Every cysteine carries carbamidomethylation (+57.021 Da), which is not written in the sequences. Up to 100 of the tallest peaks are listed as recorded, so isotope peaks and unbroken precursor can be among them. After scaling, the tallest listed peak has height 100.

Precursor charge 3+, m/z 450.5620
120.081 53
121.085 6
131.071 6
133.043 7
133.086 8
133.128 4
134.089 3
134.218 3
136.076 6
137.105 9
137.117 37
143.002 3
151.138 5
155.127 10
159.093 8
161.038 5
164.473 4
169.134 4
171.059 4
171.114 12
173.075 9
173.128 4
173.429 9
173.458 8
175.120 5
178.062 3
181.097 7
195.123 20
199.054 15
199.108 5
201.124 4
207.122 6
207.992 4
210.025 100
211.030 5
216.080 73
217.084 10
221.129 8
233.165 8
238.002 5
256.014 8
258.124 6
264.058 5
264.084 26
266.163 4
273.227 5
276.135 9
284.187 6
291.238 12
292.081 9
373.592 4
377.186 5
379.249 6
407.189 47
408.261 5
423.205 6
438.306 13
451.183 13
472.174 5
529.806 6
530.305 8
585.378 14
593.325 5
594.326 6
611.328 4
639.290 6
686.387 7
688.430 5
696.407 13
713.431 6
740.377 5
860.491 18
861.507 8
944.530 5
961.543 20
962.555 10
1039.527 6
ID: CMPTFQFFK(+8.01)K(+8.01)
P(correct): 99%
Other possibilities: none
Calculated mass: 1348.6643 Da | Precursor error: -0.1 ppm | Backbone bonds with an ion: 8 of 9 | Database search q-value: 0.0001
Ion assignments: 120.08: imm. F, 121.09: imm. F isotope, 133.04: a1, 137.12: y1-H2O, 155.13: y1, 264.08: a2, 273.23: y2-H2O, 291.24: y2, 292.08: b2, 423.21: FQF internal, 438.31: y3, 472.17: b4-H2O, 529.81: y8++, 530.31: y8++ isotope, 585.38: y4, 696.41: y5-NH3, 713.43: y5, 860.49: y6, 944.53: y7-NH3, 961.54: y7, 962.56: y7 isotope

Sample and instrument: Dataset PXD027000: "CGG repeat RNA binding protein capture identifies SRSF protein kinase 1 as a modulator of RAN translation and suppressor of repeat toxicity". Material from Homo sapiens was analysed. Recorded for this sample: strain: HEK293T; material: cells; extract: FLAG pull-down of PP7-tagged RNA. Digestion: trypsin. Instrument used: Orbitrap Fusion. Fragmentation used: HCD.